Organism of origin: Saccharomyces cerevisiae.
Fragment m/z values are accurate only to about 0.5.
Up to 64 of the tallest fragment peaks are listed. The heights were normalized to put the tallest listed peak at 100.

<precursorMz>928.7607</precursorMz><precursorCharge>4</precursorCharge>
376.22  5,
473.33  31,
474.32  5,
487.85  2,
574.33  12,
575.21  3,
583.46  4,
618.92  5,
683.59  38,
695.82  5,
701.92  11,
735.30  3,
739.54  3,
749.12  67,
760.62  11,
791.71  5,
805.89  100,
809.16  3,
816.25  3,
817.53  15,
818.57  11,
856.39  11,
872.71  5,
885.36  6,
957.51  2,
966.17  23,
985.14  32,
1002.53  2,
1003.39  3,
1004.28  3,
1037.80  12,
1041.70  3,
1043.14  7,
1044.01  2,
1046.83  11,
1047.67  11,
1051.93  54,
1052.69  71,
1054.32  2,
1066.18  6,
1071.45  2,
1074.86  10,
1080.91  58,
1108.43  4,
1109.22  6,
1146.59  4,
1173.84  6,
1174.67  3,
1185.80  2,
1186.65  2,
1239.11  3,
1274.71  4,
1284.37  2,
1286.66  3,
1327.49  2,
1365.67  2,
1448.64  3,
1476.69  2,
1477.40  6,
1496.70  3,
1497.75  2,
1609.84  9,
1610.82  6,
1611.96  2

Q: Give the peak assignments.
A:
376.22 → y1
473.33 → y2
574.33 → y3
760.62 → y4
817.53 → y5
1146.59 → y8
809.16 → y10^2+
1051.93 → y14^2+
701.92 → y14^3+
1002.53 → b6
583.46 → b7^2+
618.92 → b8^2+
1365.67 → b9
683.59 → b9^2+
1496.70 → b10
749.12 → b10^2+
1609.84 → b11
805.89 → b11^2+
856.39 → b17^3+
966.17 → b20^3+
1476.69 → b21^2+
1046.83 → b22^3+
1080.91 → b23^3+
1043.14 → y14-H2O^2+
1074.86 → b23-H2O^3+ or b23-NH3^3+
474.32 → y2 isotope
575.21 → y3 isotope
1497.75 → b10 isotope
1610.82 → b11 isotope

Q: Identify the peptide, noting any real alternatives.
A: [+229.1629]-LREFNIYAEMLPC[+57.0215]TQK[+229.1629]ISELGWTPK[+229.1629], 0.99

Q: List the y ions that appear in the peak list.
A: y1, y2, y3, y4, y5, y8, y10 and y14.